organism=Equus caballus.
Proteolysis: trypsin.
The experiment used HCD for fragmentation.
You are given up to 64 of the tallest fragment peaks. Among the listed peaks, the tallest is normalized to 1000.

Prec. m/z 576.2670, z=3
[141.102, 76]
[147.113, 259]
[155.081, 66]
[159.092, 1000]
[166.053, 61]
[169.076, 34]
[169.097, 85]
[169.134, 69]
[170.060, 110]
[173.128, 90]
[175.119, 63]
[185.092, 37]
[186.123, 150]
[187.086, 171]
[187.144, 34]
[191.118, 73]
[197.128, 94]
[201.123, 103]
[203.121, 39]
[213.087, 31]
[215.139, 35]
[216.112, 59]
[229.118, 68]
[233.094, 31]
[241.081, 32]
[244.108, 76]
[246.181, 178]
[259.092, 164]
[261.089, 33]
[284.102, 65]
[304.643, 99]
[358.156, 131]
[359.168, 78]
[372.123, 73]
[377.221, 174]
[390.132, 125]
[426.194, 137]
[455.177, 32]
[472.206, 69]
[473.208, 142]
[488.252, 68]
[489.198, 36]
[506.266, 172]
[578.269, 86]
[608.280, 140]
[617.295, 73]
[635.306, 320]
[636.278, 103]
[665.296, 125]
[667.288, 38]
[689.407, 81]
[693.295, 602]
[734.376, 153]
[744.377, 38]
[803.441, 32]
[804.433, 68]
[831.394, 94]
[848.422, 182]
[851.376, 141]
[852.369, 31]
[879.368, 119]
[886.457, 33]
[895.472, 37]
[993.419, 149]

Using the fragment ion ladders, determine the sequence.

A neutral mass of 1725.779 Da follows from the precursor at m/z 576.2670 with charge 3+.

y ions, from the C-terminus, starting at water plus a proton (19.018):
y1 147.113: +128.095 = K
y2 246.181: +99.068 = V
y3 377.221: +131.040 = M
y4 506.266: +129.045 = E
y5 635.306: +129.040 = E
y6 734.376: +99.070 = V
y7 848.422: +114.046 = N
Interval from the last y ion to the full peptide (MH+): 878.36 = residues left unassigned

Start at 1.007 (a proton) and follow the b series from the N-terminus:
b 359.168: +358.161 = residues left unassigned
b 473.208: +114.040 = N
b 636.278: +163.070 = Y
b 693.295: +57.017 = G
b 879.368: +186.073 = W
b 993.419: +114.051 = N

From these steps alone: <358.161>NYGWNVEEMVK.

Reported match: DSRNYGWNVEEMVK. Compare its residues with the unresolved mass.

358.161 Da is DSR, whose residues add up to 358.160.
The peptide's calculated mass is 1725.778 Da.

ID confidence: 99%
Ions assigned:
* 147.11 = y1
* 159.09 = imm(W)
* 201.12 = VE-CO internal
* 216.11 = GW-CO internal
* 229.12 = VE internal
* 233.09 = EM-CO internal
* 241.08 = EE-H2O internal
* 244.11 = GW internal
* 246.18 = y2
* 259.09 = EE internal
* 261.09 = EM internal
* 359.17 = b3
* 372.12 = EEM-H2O internal
* 377.22 = y3
* 390.13 = EEM internal
* 472.21 = NVEE internal
* 473.21 = b4
* 488.25 = y4-H2O
* 489.20 = VEEM internal
* 506.27 = y4
* 608.28 = a5
* 617.30 = y5-H2O
* 635.31 = y5
* 636.28 = b5
* 665.30 = a6
* 693.30 = b6
* 734.38 = y6
* 831.39 = y7-NH3
* 848.42 = y7
* 851.38 = a7
* 879.37 = b7
* 993.42 = b8